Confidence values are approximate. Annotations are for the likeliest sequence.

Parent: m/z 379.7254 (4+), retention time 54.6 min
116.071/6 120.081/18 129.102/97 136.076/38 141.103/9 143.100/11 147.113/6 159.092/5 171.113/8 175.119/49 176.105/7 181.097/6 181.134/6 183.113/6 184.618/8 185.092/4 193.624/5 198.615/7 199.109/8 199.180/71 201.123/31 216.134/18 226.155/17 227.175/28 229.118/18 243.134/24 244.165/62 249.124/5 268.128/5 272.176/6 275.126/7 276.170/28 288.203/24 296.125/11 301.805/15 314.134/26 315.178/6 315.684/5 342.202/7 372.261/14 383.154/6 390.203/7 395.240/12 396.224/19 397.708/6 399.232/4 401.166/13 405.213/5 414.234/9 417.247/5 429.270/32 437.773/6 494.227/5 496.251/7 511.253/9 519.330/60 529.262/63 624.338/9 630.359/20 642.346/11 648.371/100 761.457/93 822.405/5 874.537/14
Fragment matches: [(147.113, "y1 +K"), (244.165, "y2 +P"), (372.261, "y3 +K"), (519.330, "y4 +F"), (648.371, "y5 +E"), (761.457, "y6 +L"), (874.537, "y7 +L"), (437.773, "y7²⁺"), (216.134, "b2 +KS"), (414.234, "b4 +PT"), (529.262, "b5 +D"), (642.346, "b6 +L"), (129.102, "y1-H2O"), (226.155, "y2-H2O"), (630.359, "y5-H2O"), (315.684, "y5-H2O²⁺"), (199.109, "b2-NH3"), (396.224, "b4-H2O"), (198.615, "b4-H2O²⁺"), (511.253, "b5-H2O"), (624.338, "b6-H2O"), (185.092, "internal-SP"), (199.180, "internal-LL-CO"), (201.123, "internal-DL-CO"), (227.175, "internal-LL"), (229.118, "internal-DL"), (243.134, "internal-LE"), (276.170, "internal-FK"), (296.125, "internal-PTD-H2O"), (314.134, "internal-PTD"), (342.202, "internal-DLL"), (390.203, "internal-LEF"), (401.166, "internal-SPTD"), (405.213, "internal-EFK"), (120.081, "F immonium")]
Best match: KSPTDLLLEFKPK
Certainty: 99%
Calculated monoisotopic mass: 1514.8708 Da
Precursor mass error: +1.1 ppm
Cleavages seen: 10 of 12
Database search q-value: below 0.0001
Protein's organism: Sordaria macrospora
Observed mass: 1514.872 Da
Residues the ladder does not order: K1-S2, P3-T4

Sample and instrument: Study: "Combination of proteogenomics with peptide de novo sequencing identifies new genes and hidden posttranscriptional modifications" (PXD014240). The sample was prepared from Sordaria macrospora. Experimental condition: strain: R19027 (wild type); genotype: wild type; genome: PRJNA391581; material: mycelium; time: 7 days; medium: BMM liquid medium; method: trypsin digestion, pH 8. enzyme=trypsin.